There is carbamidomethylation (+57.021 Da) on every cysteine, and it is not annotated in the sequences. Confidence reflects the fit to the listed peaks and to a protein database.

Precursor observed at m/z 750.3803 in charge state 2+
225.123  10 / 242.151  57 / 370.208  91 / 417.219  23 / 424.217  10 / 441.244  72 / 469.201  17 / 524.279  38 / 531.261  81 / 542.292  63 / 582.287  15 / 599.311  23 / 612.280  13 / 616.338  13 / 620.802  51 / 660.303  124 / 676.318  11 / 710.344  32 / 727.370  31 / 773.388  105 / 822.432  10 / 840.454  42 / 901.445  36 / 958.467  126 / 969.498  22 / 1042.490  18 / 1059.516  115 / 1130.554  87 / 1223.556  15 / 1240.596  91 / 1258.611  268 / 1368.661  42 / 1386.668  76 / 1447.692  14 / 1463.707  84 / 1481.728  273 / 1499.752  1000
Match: LQQATGQLENNQR 99%
Modified residues: none
Precursor mass error: -1.8 ppm
Intensity explained: 86%
Cleavages seen: 10 of 12
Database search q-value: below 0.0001
Source protein: Large ribosomal subunit protein uL29 (rpmC, B2UMT1)
Protein positions: 34-46
Organism: Akkermansia muciniphila
Residues the ladder does not order: N11-R13
Assignments:
225.123  10 [b2-NH3] / 242.151  57 [b2] / 370.208  91 [b3] / 417.219  23 [y3] / 424.217  10 [b4-NH3] / 441.244  72 [b4] / 469.201  17 [?] / 524.279  38 [b5-H2O] / 531.261  81 [y4] / 542.292  63 [b5] / 582.287  15 [b6-NH3] / 599.311  23 [b6] / 612.280  13 [?] / 616.338  13 [?] / 620.802  51 [y11-H2O++] / 660.303  124 [y5] / 676.318  11 [?] / 710.344  32 [b7-NH3] / 727.370  31 [b7] / 773.388  105 [y6] / 822.432  10 [?] / 840.454  42 [b8] / 901.445  36 [y7] / 958.467  126 [y8] / 969.498  22 [b9] / 1042.490  18 [y9-NH3] / 1059.516  115 [y9] / 1130.554  87 [y10] / 1223.556  15 [?] / 1240.596  91 [y11-H2O] / 1258.611  268 [y11] / 1368.661  42 [y12-H2O] / 1386.668  76 [y12] / 1447.692  14 [?] / 1463.707  84 [?] / 1481.728  273 [?] / 1499.752  1000 [precursor]

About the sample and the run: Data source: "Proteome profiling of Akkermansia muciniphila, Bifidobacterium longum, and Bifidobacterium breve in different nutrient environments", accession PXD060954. Species: Akkermansia muciniphila ATCC BAA-835. The sample: strain: ATCC BAA-835; treatment: monoculture; medium: BHI base medium; material: cell pellet; time: 24 h. Enzyme: trypsin. Measured on timsTOF Pro.